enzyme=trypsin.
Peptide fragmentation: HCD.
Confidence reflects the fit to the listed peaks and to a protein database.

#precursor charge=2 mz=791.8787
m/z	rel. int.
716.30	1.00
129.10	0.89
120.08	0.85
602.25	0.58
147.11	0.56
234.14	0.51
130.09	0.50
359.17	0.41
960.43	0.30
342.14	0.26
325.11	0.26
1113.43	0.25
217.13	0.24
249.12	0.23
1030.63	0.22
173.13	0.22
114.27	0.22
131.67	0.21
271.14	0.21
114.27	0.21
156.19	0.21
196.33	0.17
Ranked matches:
* RSDQDNPFIFESK	99%
Mods: none; Formula: C69H103N19O24; Monoisotopic mass: 1581.7423 Da; Intensity explained: 69%; Measured neutral mass: 1581.743 Da
Identified fragments:
716.30	b6
129.10	y1-H2O
120.08	imm(F)
602.25	b5
147.11	y1
234.14	y2
130.09	y1-NH3
359.17	b3
960.43	b8
342.14	b3-NH3